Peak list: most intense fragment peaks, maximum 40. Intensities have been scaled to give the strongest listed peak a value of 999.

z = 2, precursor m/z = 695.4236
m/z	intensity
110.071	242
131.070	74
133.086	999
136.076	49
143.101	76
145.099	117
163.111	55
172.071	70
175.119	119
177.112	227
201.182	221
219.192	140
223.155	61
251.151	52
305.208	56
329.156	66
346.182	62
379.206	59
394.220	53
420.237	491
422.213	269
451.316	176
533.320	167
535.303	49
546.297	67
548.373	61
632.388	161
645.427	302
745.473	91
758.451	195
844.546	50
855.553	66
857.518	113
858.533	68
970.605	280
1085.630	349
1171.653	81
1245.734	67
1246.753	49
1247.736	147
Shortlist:
1. [iTRAQ8plex]-DLVLVTVGGGR - near certain, 99%
Bond coverage: 7 of 10
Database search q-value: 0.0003
Protein match: GPI inositol-deacylase (C7M84_022710, A0A3R7PVS9)
Organism: Penaeus vannamei
Measured neutral mass: 1388.833 Da
Order taken from the database: T6-V7
Annotation:
110.071	242	n/a
131.070	74	n/a
133.086	999	n/a
136.076	49	n/a
143.101	76	n/a
145.099	117	n/a
163.111	55	n/a
172.071	70	int(GGG)
175.119	119	y1
177.112	227	n/a
201.182	221	n/a
219.192	140	n/a
223.155	61	n/a
251.151	52	n/a
305.208	56	n/a
329.156	66	y4-NH3
346.182	62	y4
379.206	59	n/a
394.220	53	n/a
420.237	491	b1
422.213	269	n/a
451.316	176	n/a
533.320	167	b2
535.303	49	n/a
546.297	67	y6
548.373	61	n/a
632.388	161	b3
645.427	302	n/a
745.473	91	b4
758.451	195	y8
844.546	50	b5
855.553	66	n/a
857.518	113	y9
858.533	68	n/a
970.605	280	y10
1085.630	349	n/a
1171.653	81	n/a
1245.734	67	n/a
1246.753	49	n/a
1247.736	147	n/a

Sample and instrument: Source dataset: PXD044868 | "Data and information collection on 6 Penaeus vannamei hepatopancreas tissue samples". Sample organism: Penaeus vannamei. The sample: material: hepatopancreas; treatment: white spot syndrome virus infection; time: 12 h post infection. Digestion enzyme: trypsin. Acquisition instrument: Q Exactive HF.